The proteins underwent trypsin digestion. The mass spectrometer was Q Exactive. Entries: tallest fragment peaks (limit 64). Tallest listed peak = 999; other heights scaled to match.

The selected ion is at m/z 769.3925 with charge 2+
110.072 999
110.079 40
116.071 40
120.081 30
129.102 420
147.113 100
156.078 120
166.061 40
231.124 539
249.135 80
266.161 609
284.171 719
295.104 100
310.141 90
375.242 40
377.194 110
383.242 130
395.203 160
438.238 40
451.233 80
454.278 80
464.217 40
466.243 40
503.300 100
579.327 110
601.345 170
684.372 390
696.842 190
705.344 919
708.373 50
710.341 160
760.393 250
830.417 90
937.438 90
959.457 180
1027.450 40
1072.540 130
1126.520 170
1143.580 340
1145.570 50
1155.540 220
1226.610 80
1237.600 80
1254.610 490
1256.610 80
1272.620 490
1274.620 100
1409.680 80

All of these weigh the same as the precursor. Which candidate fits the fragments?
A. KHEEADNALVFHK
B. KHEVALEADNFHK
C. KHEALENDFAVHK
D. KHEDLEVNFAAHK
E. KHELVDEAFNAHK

It is C, KHEALENDFAVHK.

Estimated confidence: high, 99%
Interpreted peaks: [(110.072, "immonium H"), (120.081, "immonium F"), (129.102, "y1-H2O"), (147.113, "y1"), (249.135, "b2-NH3"), (266.161, "b2"), (284.171, "y2"), (377.194, "b3-H2O"), (383.242, "y3"), (395.203, "b3"), (451.233, "int HEAL"), (454.278, "y4"), (466.243, "b4"), (579.327, "b5"), (601.345, "y5"), (705.344, "y12++"), (708.373, "b6"), (760.393, "prec-H2O++"), (830.417, "y7"), (937.438, "b8"), (959.457, "y8"), (1072.540, "y9"), (1143.580, "y10"), (1155.540, "b10"), (1226.610, "a11"), (1254.610, "b11"), (1272.620, "y11"), (1409.680, "y12")]